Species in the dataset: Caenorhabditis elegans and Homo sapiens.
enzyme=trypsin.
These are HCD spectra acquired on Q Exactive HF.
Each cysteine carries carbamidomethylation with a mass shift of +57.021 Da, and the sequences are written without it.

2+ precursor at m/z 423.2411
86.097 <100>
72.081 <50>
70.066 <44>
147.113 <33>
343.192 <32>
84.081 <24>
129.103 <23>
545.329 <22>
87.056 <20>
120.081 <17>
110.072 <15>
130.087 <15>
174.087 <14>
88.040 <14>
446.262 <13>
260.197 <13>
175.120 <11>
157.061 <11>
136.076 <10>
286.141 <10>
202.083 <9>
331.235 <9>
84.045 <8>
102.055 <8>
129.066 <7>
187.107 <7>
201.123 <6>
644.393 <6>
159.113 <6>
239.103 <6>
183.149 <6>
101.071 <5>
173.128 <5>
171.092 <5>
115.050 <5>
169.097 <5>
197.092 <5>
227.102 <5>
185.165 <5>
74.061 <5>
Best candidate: NSVVDALK
Assignment confidence: very strong
Mods: none | Chemical formula: C36H64N10O13 | Precursor error: +2.6 ppm | Bond coverage: 6 of 7 | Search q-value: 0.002 | Precursor neutral mass: 844.468 Da | Order not shown by the fragments: N1-S2
Peak identities:
m/z 72.081: imm V
m/z 84.081: imm K-NH3
m/z 86.097: imm L/I
m/z 87.056: a1
m/z 88.040: imm D
m/z 129.103: y1-H2O
m/z 130.087: y1-NH3
m/z 147.113: y1
m/z 159.113: internal SV-CO
m/z 169.097: internal SV-H2O
m/z 174.087: a2
m/z 187.107: internal SV
m/z 202.083: b2
m/z 260.197: y2
m/z 286.141: internal VDA
m/z 331.235: y3
m/z 446.262: y4
m/z 545.329: y5
m/z 644.393: y6